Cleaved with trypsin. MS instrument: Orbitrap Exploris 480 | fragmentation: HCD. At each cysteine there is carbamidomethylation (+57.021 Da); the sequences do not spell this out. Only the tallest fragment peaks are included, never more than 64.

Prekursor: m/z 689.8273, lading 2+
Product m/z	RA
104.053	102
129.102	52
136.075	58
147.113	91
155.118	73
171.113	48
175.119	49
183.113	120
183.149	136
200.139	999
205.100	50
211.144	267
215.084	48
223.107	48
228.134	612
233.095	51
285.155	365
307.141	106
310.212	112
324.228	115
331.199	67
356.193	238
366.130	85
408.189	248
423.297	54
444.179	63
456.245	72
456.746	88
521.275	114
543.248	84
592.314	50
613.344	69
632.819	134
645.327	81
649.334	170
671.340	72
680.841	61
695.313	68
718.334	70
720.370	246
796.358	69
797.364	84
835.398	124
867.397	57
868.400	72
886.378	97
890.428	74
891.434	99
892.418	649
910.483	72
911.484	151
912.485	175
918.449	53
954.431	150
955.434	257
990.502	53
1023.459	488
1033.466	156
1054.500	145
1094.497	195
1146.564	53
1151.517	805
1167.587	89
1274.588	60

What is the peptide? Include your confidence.
NLGAMGDAGAITCK
Estimated confidence: very high
Close rivals: none close

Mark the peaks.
{"y1+": 147.11, "y2+": 307.14, "y3+": 408.19, "y4+": 521.28, "y5+": 592.31, "y6+": 649.33, "y7+": 720.37, "y8+": 835.40, "y9+": 892.42, "y10+": 1023.46, "y11+": 1094.50, "y12+": 1151.52, "b2+": 228.13, "b3+": 285.16, "b4+": 356.19, "y1-H2O+": 129.10, "b11-NH3+": 954.43, "b12-H2O+": 1054.50, "a2+": 200.14, "internal LG": 171.11, "immonium M": 104.05}
Another precursor seems to contribute: IPLVSATGSTAM[Oxidation]GR/2 at m/z 688.87, with y1+ 175.12, b2+ 211.14, b3+ 324.23, b4+ 423.30, y7+ 695.31, y8+ 796.36, y9+ 867.40